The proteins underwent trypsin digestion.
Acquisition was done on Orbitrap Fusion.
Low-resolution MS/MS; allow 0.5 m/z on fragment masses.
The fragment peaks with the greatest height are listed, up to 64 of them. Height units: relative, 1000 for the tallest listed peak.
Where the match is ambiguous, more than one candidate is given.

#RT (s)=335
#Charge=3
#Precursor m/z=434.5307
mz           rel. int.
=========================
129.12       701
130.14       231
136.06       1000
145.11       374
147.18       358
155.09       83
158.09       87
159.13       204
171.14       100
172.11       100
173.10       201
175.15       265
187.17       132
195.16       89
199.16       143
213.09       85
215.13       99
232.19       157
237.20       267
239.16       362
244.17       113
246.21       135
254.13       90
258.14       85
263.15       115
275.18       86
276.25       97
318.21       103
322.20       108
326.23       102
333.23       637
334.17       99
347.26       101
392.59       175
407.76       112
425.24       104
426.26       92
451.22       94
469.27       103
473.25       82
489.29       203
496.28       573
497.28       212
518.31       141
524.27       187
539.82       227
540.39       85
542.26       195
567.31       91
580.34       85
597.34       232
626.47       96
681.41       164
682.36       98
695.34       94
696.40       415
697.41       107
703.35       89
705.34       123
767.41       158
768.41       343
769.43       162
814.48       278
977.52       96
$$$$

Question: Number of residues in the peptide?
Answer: A total of 11 residues.

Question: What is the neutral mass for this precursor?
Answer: 1300.570 Da, i.e. (m/z − 1.00728) × 3.

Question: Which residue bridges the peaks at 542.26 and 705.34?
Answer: Taking the difference yields 163.08, in agreement with tyrosine (Y), residue mass 163.06.

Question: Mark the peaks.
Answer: immonium Y (136.06), y1-NH3+ (158.09), y1+ (175.15), b2+ (239.16), y2+ (276.25), b3+ (326.23), y3+ (333.23), y4+ (496.28), y4+ 13C (497.28), b5+ (542.26), y5-NH3+ (580.34), y5+ (597.34), b6+ (705.34)

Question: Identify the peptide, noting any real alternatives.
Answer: THSSEYTYGTR (prob. 0.99)

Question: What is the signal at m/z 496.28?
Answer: m/z 496.28 is labelled y4+, which refers to the last 4 residues (YGTR), charge 1+.